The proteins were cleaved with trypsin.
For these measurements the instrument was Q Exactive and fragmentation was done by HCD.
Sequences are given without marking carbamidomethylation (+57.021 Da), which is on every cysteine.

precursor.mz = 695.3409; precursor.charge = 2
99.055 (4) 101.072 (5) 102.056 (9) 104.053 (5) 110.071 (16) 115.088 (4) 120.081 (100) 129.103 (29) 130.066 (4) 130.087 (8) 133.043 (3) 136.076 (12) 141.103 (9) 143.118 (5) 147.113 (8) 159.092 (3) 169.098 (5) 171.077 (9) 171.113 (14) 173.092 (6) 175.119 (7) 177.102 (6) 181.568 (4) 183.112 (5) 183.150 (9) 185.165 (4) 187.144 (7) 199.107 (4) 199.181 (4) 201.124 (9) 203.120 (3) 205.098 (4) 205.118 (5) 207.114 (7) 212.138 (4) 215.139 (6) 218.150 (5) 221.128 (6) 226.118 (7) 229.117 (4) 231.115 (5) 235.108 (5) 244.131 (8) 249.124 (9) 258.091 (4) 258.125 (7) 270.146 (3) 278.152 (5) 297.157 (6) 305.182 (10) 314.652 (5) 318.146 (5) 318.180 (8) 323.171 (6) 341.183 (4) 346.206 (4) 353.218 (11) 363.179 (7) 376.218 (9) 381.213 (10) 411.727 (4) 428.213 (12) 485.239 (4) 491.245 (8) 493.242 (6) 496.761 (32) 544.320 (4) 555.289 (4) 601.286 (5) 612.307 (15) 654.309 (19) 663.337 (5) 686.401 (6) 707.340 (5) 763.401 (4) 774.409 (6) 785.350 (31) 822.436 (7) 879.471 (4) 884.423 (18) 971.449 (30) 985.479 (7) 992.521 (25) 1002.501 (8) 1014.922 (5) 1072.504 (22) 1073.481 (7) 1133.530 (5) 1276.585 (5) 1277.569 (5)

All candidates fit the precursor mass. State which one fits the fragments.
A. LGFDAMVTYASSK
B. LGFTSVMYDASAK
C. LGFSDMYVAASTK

LGFTSVMYDASAK, option B.

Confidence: very high
Peaks accounted for: 104.053 imm. M, 120.081 imm. F, 129.103 y1-18, 130.087 y1-17, 136.076 imm. Y, 143.118 a2, 147.113 y1, 171.113 b2, 177.102 internal GF-28, 201.124 y2-17, 203.120 internal VM-28, 205.098 internal GF, 218.150 y2, 221.128 internal FT-28, 231.115 internal VM, 249.124 internal FT, 305.182 y3, 318.146 internal SVM, 318.180 b3, 376.218 y4, 491.245 y5, 601.286 y11-18^2, 654.309 y6, 785.350 y7, 884.423 y8, 971.449 y9, 1072.504 y10, 1276.585 y12